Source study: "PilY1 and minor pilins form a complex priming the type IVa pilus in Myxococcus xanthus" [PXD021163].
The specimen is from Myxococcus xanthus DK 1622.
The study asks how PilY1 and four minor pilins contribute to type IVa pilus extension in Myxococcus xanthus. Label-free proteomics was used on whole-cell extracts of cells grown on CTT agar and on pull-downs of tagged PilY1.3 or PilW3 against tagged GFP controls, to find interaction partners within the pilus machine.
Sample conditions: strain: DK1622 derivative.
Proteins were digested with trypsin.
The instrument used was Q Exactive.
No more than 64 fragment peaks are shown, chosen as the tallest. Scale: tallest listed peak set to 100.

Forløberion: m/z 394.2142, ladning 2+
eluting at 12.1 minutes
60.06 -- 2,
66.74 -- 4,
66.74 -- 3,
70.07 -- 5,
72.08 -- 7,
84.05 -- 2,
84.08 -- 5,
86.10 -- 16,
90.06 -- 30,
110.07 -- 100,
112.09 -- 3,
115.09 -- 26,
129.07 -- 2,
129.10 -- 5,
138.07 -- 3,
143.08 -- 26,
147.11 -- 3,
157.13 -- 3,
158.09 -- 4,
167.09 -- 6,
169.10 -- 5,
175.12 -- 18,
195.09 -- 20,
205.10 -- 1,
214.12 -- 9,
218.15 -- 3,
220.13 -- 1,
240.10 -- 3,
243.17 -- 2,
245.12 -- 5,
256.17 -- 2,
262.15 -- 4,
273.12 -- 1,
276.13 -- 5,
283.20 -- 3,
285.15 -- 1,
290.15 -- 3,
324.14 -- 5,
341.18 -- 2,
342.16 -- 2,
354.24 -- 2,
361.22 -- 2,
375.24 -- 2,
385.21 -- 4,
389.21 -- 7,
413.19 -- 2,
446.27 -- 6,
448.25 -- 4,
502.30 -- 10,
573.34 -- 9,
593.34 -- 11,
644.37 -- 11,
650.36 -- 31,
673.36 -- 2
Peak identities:
m/z 86.10: imm(L/I)
m/z 110.07: imm(H)
m/z 112.09: imm(R-NH3)
m/z 158.09: y1-NH3
m/z 167.09: a2
m/z 175.12: y1
m/z 195.09: b2
m/z 205.10: internal GF
m/z 245.12: y2-NH3
m/z 262.15: y2
m/z 276.13: internal GFA
m/z 324.14: b3-H2O
m/z 342.16: b3
m/z 375.24: y3
m/z 385.21: prec-H2O^2
m/z 413.19: b4
m/z 446.27: y4
m/z 593.34: y5
m/z 650.36: y6
Peptide matches:
- HGFAISR, very strong, 99%
Modified residues: none | Chemical formula: C35H54N12O9 | Calculated mass: 786.4137 Da | Backbone bonds with an ion: 6 of 6 | Protein's organism: Myxococcus xanthus